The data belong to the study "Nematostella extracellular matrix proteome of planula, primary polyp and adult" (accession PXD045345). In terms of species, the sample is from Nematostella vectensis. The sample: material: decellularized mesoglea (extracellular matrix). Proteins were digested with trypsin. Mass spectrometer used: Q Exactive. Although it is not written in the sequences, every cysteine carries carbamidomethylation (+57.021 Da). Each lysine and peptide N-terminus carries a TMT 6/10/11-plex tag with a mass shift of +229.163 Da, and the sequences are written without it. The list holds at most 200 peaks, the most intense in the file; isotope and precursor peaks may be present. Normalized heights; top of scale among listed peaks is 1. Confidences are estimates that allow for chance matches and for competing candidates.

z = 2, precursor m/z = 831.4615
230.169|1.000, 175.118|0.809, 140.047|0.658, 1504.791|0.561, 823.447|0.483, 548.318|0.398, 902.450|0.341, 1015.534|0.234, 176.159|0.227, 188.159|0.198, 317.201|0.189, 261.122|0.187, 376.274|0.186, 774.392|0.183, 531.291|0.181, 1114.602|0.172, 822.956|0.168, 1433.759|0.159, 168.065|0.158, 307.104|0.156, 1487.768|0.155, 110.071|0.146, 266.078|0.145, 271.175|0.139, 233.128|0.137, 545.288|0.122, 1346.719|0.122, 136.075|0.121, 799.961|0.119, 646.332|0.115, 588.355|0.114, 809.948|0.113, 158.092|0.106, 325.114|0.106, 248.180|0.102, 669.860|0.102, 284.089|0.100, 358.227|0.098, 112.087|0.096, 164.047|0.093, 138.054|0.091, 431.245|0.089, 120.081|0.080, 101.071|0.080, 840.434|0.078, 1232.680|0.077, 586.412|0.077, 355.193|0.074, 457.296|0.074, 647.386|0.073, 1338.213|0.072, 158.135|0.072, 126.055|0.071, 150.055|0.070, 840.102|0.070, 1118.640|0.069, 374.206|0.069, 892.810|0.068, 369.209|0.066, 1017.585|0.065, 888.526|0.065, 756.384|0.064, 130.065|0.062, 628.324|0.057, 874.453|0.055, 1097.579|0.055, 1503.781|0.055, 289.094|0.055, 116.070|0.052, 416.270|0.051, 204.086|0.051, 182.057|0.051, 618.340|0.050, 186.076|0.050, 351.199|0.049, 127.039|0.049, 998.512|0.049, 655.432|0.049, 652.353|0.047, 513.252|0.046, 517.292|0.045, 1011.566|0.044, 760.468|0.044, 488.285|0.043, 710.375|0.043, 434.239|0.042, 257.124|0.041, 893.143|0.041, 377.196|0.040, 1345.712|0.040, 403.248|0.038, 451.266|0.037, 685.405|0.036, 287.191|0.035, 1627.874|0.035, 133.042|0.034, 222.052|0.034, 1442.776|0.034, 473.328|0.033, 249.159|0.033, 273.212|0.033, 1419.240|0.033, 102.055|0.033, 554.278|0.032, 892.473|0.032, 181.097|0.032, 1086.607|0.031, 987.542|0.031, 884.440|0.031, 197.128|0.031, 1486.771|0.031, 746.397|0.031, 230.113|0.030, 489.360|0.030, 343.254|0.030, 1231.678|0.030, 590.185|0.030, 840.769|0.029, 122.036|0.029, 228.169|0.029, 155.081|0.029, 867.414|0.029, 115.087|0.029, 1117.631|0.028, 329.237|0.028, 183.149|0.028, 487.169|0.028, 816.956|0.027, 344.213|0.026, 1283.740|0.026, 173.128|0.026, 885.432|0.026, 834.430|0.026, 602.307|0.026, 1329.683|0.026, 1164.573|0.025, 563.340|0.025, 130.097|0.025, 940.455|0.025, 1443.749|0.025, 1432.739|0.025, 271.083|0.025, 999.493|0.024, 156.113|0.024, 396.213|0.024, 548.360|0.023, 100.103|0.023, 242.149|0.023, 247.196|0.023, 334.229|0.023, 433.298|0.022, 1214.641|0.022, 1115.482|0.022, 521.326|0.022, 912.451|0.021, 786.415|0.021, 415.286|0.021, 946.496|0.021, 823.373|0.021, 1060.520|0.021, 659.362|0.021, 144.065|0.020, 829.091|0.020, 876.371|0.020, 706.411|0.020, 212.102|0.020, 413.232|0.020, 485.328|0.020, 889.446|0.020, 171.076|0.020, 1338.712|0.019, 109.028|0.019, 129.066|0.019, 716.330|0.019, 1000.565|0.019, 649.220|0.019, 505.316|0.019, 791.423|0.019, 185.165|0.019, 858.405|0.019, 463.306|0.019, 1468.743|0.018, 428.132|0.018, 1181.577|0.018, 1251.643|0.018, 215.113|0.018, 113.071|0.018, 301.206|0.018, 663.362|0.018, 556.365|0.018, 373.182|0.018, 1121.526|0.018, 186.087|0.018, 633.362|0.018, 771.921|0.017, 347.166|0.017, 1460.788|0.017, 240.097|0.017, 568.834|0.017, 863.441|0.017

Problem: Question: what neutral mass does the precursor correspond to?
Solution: It comes to 1660.908 Da, via (m/z − 1.00728) × 2.

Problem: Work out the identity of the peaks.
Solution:
175.118 → y1
451.266 → y3
548.318 → y4
647.386 → y5
760.468 → y6
888.526 → y7
1117.631 → y9
1231.678 → y10
1345.712 → y11
317.201 → b1
431.245 → b2
545.288 → b3
646.332 → b4
774.392 → b5
902.450 → b6
1015.534 → b7
1114.602 → b8
158.092 → y1-NH3
271.175 → y2-NH3
434.239 → y3-NH3
531.291 → y4-NH3
1214.641 → y10-NH3
413.232 → b2-H2O
628.324 → b4-H2O
756.384 → b5-H2O
884.440 → b6-H2O
885.432 → b6-NH3
998.512 → b7-NH3
1097.579 → b8-NH3
403.248 → a2
517.292 → a3
618.340 → a4
746.397 → a5
874.453 → a6
987.542 → a7
1086.607 → a8
374.206 → int(PYL)
101.071 → immonium Q
112.087 → immonium R-NH3
136.075 → immonium Y
230.169 → intact tag

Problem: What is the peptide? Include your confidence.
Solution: SNNTQQLVPYLR 99%

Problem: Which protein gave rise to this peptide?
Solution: Importin 9 (NEMVEDRAFT_v1g106835, A7S6X2), residues 427 to 438.